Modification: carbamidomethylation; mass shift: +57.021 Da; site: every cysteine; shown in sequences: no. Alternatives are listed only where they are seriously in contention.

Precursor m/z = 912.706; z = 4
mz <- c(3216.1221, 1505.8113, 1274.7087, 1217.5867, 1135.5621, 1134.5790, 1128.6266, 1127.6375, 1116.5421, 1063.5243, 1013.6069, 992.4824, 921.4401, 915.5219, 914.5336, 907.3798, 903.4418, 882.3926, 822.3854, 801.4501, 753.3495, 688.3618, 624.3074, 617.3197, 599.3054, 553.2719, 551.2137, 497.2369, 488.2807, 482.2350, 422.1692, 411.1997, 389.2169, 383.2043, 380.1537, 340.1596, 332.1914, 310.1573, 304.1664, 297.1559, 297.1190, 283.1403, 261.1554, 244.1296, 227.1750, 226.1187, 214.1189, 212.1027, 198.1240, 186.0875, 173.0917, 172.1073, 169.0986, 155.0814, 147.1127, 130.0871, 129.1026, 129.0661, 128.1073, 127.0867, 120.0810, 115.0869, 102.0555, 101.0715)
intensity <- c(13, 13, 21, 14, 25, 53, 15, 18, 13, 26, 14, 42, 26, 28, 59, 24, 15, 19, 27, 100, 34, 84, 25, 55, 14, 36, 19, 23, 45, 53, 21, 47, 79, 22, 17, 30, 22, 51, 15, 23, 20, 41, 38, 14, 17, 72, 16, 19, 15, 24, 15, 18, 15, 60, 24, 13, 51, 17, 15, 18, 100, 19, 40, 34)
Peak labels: 101.0715: immonium Q | 102.0555: immonium E | 120.0810: immonium F | 127.0867: internal PG-CO | 129.0661: internal GA | 129.1026: y1-H2O | 130.0871: y1-NH3 | 147.1127: y1 | 155.0814: internal PG | 169.0986: internal AP | 186.0875: internal AN | 214.1189: internal NV | 226.1187: internal APG | 227.1750: internal IL | 244.1296: y2-NH3 | 261.1554: y2 | 283.1403: internal PGAG | 297.1559: internal AAPG | 304.1664: b3 | 332.1914: y3 | 340.1596: internal PGAGG | 389.2169: y4 | 411.1997: internal PGAGGA | 488.2807: y5 | 599.3054: y6-H2O | 617.3197: y6 | 688.3618: y7 | 801.4501: y8 | 822.3854: b9 | 903.4418: b10-H2O | 914.5336: y9 | 921.4401: b10 | 992.4824: b11 | 1013.6069: y10 | 1063.5243: b12 | 1116.5421: y22 2+ | 1127.6375: y11 | 1134.5790: b13 | 1274.7087: y12
Candidate sequences:
* FGVSAAAM(ox)AVAAAPGAGGAAAAEEQTEFNVILAEVGANK: 99%
Modifications: oxidation on M8 | Molecular formula: C158H251N43O54S | Theoretical neutral mass: 3646.7937 Da | Share of listed intensity explained: 71% | Bonds covered: 19 of 38 | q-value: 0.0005 | From protein: Large ribosomal subunit protein bL12 (rplL, Q0K605) | Protein positions: 31-69 | Observed mass: 3646.795 Da | Order taken from the database: F1-V3, S4-A9, P14-G17, G18-E27

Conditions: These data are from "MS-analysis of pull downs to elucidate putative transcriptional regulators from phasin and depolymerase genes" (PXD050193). Sample from Cupriavidus necator H16. Recorded for this sample: strain: Re2058/pCB113 (derived from H16); material: promoter pull-down eluate from crude protein extract; medium: mineral salts medium with canola oil and urea; treatment: promoter DNA pull-down. Protease: trypsin. The peptides were measured on Q Exactive HF. The peak lists were processed by MaxQuant, which moves fragments of known charge to their 1+ m/z.